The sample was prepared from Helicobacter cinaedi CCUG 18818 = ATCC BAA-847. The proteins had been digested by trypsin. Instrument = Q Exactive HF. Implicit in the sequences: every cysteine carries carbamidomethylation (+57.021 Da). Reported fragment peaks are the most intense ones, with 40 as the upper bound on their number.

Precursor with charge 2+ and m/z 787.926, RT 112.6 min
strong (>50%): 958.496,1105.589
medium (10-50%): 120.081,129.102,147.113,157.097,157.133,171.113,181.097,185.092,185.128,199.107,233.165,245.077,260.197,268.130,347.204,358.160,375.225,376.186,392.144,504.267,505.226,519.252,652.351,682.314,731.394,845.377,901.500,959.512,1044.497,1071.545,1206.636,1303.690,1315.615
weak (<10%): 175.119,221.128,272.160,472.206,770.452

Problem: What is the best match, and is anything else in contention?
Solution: AISPTFGGINLEDIK
Reliability: high
Runners-up: none

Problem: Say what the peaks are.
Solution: y(1) 147.11 | y(2) 260.20 | y(3) 375.23 | y(4) 504.27 | y(6) 731.39 | y(8) 901.50 | y(10) 1105.59 | y(11) 1206.64 | y(12) 1303.69 | y(12)++ 652.35 | b(2) 185.13 | b(3) 272.16 | b(10) 958.50 | y(1)-H2O 129.10 | a(2) 157.13 | SP-CO internal 157.10 | GI internal 171.11 | PT-H2O internal 181.10 | SP internal 185.09 | PT internal 199.11 | ED internal 245.08 | LED internal 358.16 | NLED internal 472.21 | imm(F) 120.08
Looks chimeric with: LFDEIIYYGDTAR (2+), giving y(1) 175.12 | y(3) 347.20 | b(3) 376.19 | b(4) 505.23 | y(5) 519.25 | y(6) 682.31 | y(7) 845.38 | y(9) 1071.55 | y(11) 1315.62